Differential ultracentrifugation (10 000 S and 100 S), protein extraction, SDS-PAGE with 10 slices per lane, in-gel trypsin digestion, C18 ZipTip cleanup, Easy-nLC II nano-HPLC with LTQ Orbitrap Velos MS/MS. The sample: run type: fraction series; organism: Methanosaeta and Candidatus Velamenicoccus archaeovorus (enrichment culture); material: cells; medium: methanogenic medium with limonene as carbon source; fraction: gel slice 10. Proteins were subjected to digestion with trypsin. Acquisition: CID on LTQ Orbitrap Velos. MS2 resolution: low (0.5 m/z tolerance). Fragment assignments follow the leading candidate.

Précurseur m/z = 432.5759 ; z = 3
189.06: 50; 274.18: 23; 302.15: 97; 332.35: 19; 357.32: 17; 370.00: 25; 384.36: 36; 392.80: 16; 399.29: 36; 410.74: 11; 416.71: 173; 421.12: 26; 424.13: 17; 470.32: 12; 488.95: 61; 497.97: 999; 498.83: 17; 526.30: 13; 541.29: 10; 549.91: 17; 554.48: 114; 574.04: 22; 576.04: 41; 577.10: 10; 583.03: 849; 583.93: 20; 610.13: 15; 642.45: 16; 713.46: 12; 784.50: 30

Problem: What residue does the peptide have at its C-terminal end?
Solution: K, that is, lysine.

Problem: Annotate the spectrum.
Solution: b2 189.06; a3 274.18; b3 302.15; b4 399.29; y10-H2O²⁺ 488.95; y10²⁺ 497.97; y11²⁺ 554.48; y12-H2O²⁺ 574.04; y12²⁺ 583.03; y7 713.46; y8 784.50

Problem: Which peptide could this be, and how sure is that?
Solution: MGIPIAATAHSVK (99%)

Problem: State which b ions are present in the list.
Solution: b2, b3 and b4.